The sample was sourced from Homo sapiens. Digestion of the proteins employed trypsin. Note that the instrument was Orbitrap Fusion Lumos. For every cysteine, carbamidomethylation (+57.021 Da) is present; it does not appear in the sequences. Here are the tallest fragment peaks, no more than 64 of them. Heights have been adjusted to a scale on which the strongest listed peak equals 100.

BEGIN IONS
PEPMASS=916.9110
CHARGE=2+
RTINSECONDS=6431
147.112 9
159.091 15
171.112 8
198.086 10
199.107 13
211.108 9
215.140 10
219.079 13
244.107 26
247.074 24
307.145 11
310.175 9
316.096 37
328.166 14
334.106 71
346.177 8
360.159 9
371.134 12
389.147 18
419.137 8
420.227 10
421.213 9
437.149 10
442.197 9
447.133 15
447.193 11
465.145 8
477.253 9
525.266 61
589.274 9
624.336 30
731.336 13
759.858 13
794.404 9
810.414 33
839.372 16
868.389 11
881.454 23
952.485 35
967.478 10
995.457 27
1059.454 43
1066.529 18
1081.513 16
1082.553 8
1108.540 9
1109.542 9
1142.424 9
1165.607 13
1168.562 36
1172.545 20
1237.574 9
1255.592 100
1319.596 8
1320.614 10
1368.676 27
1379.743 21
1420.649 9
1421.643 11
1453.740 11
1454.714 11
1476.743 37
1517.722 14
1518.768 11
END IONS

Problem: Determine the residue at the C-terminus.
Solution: K = lysine.

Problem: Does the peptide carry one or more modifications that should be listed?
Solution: No.

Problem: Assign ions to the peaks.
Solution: 147.112 y1+ | 159.091 immonium W | 219.079 a2+ | 247.074 b2+ | 310.175 y2+ | 316.096 b3-H2O+ | 334.106 b3+ | 437.149 a4+ | 447.133 b4-H2O+ | 447.193 internal DSML | 465.145 b4+ | 525.266 y4+ | 624.336 y5+ | 810.414 y6+ | 881.454 y7+ | 952.485 y8+ | 1168.562 y10+ | 1237.574 y11-H2O+ | 1255.592 y11+ | 1368.676 y12+

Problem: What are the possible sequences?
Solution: {"MDSMLSSEAAWVSQYK": "very strong"}
Probable co-eluting peptide: GWAPTFLGYSM(ox)QGLCK (2+), giving 244.107 b2+ | 307.145 y2+ | 420.227 y3+ | 839.372 y7+ | 1059.454 y9+ | 1172.545 y10+ | 1420.649 y12+